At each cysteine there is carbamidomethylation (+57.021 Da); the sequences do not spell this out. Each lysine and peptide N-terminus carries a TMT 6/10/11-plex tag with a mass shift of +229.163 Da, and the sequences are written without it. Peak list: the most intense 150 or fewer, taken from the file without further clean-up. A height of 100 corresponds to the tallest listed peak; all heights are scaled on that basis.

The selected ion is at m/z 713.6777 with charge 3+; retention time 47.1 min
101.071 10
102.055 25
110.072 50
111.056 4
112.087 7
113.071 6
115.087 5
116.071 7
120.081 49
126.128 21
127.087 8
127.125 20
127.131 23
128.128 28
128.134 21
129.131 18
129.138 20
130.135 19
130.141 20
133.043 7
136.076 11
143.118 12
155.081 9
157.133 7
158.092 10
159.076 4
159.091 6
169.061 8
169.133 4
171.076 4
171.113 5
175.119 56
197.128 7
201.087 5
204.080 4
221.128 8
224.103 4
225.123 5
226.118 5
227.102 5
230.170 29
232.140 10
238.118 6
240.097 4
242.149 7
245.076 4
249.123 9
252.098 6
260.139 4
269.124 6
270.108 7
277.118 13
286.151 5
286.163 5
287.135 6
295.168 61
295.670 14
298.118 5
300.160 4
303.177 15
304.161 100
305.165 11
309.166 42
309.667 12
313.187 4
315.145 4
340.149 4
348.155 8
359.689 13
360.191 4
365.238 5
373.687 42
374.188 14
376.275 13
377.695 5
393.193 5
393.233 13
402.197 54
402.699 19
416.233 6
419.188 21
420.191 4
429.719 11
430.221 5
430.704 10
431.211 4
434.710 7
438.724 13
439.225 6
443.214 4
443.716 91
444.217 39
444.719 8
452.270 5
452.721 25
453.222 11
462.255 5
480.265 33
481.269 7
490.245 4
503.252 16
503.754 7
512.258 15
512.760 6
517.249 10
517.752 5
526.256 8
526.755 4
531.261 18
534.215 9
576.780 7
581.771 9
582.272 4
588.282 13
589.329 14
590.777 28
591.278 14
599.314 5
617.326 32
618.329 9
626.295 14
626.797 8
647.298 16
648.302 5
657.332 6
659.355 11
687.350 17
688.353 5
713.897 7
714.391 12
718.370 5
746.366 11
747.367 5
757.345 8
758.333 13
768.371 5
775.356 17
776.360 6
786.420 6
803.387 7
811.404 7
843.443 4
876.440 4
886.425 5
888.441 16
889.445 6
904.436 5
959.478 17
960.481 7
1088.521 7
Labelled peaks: y1 +R (175.119); y2 +E (304.161); y3 +D (419.188); y4 +D (534.215); y5 +L (647.298); y6 +Q (775.356); y7 +I (888.441); y8 +A (959.478); y9 +E (1088.521); b1 +Y (393.233); b2 +S (480.265); b3 +H (617.326); b3²⁺ (309.166); b4 +E (746.366); b4²⁺ (373.687); b5 +G (803.387); b5²⁺ (402.197); b6 +T (904.436); b6²⁺ (452.721); b7²⁺ +F (526.256); b8²⁺ +E (590.777); b9²⁺ +A (626.295); y1-NH3 (158.092); y2-H2O (286.151); y2-NH3 (287.135); y5-H2O²⁺ (315.145); y6-H2O (757.345); y6-NH3 (758.333); b2-H2O (462.255); b3-H2O (599.314); b3-H2O²⁺ (300.160); b5-H2O²⁺ (393.193); b6-H2O (886.425); b6-H2O²⁺ (443.716); b7-H2O²⁺ (517.249); b8-H2O²⁺ (581.771); a1 (365.238); a2 (452.270); a3 (589.329); a4 (718.370); a6 (876.440); internal-GT (159.076); internal-EA (201.087); internal-TF-CO (221.128); internal-IQ (242.149); internal-DE (245.076); internal-TF (249.123); internal-FE (277.118); internal-AIQ (313.187); internal-FEA (348.155); imm Q (101.071); imm E (102.055); imm H (110.072); imm R-NH3 (112.087); imm F (120.081); imm Y (136.076); whole tag (230.170); reporter ion (126.128); reporter ion (127.125); reporter ion (127.131); reporter ion (128.128); reporter ion (128.134); reporter ion (129.131); reporter ion (129.138); reporter ion (130.135); reporter ion (130.141); y2 M+1 (305.165); b3²⁺ M+1 (309.667); b4²⁺ M+1 (374.188); b5²⁺ M+1 (402.699); y3 M+1 (420.191); b6-H2O²⁺ M+1 (444.217); b6-H2O²⁺ M+2 (444.719); b6²⁺ M+1 (453.222); b2 M+1 (481.269); b7-H2O²⁺ M+1 (517.752); b7²⁺ M+1 (526.755); b8-H2O²⁺ M+1 (582.272); b8²⁺ M+1 (591.278); b3 M+1 (618.329); b9²⁺ M+1 (626.797); y5 M+1 (648.302); b4 M+1 (747.367); y6 M+1 (776.360); y7 M+1 (889.445); y8 M+1 (960.481)
Ranked matches:
- YSHEGTFEAIQLDDER, 0.99
Elemental formula: C90[13C]4H140N23[15N]O33; Theoretical neutral mass: 2138.0119 Da; Cleavages seen: 15 of 15; Protein: Collagen alpha-2(VI) chain (COL6A2, P12110); Residues: 665-680; Taxon: Homo sapiens; Termini: one end was not made by the enzyme

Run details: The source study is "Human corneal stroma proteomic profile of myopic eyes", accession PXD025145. Biological source: Homo sapiens. Recorded for this sample: run type: fraction series; material: corneal stroma tissue (surgical lenticule); clinical group: myopia; tmt channels: low myopia (3 pools) and high myopia (3 pools); fraction: fraction 2. Digestion protease: trypsin. Spectra from Q Exactive, fragmentation method HCD.